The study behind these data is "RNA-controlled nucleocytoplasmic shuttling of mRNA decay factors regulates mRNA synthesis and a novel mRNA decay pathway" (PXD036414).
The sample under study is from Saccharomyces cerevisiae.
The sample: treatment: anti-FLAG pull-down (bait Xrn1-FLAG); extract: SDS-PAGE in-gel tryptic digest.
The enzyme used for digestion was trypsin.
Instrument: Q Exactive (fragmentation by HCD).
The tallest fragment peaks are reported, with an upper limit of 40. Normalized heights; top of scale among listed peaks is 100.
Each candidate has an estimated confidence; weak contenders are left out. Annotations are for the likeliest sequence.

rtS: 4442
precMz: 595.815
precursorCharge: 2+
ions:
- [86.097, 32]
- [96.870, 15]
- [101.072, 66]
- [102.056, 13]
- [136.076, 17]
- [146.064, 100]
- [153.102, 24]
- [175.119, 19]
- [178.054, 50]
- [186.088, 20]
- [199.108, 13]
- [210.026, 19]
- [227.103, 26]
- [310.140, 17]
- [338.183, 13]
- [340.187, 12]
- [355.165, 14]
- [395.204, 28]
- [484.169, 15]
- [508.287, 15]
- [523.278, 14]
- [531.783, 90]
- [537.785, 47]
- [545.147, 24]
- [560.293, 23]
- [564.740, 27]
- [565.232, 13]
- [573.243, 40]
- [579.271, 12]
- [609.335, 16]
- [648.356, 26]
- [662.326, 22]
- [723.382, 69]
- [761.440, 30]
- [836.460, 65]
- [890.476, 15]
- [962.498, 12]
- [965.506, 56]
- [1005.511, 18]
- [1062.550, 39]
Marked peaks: y1 (175.119) | y2 (338.183) | y3 (395.204) | y4 (508.287) | y5 (609.335) | y6 (723.382) | y7 (836.460) | y8 (965.506) | y9 (1062.550) | y9++ (531.783) | b3 (355.165) | a1 (101.072) | internal PE-CO (199.108) | internal PE (227.103) | internal PEI (340.187) | imm L/I (86.097) | imm E (102.056) | imm Y (136.076)
Leading candidate: [Carbamidomethyl]-APEINTIGYR, highly likely
Theoretical neutral mass: 1189.6091 Da; Explained intensity: 51%; Backbone bonds with an ion: 9 of 9; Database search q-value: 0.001; Protein match: Low-affinity Fe(2+) transport protein (FET4, P40988); Location: 445-454; Protein's organism: Saccharomyces cerevisiae; Observed mass: 1189.615 Da